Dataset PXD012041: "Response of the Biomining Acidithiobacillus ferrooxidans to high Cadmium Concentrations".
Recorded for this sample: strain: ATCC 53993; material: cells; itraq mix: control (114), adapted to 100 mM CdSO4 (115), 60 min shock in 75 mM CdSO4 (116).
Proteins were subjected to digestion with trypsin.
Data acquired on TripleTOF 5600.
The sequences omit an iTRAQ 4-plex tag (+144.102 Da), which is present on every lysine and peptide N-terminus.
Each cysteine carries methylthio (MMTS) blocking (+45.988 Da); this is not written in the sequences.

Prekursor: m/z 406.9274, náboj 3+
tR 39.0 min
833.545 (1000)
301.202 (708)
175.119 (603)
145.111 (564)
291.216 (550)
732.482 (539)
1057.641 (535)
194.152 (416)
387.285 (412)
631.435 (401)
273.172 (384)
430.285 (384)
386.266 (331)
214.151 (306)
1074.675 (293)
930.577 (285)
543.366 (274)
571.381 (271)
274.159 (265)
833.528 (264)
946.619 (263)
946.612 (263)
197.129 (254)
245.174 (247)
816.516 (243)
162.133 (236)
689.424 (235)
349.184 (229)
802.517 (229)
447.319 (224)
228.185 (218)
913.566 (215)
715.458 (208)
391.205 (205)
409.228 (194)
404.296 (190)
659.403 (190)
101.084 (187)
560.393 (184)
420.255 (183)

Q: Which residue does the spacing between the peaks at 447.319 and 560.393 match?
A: The residue matching the gap of 113.074 is leucine or isoleucine (L/I), residue mass 113.084.

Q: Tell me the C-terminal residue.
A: R (arginine).

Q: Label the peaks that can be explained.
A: 175.119 -> y1, 447.319 -> y2, 560.393 -> y3, 631.435 -> y4, 732.482 -> y5, 833.528 -> y6, 946.619 -> y7, 273.172 -> b1, 430.285 -> y2-17, 543.366 -> y3-17, 715.458 -> y5-17, 816.516 -> y6-17, 245.174 -> a1, 145.111 -> cleaved tag

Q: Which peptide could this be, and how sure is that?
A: QLTTAIKR (prob. 99%)

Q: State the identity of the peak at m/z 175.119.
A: It is y1 at m/z 175.119: the last residue (R), charge 1+.

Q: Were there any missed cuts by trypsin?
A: The enzyme failed to cut after K7, giving a count of 1.

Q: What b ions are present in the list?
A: b1.

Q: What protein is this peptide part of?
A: Small ribosomal subunit protein bS18 (rpsR, A0A2W1K2J1), residues 73 to 80.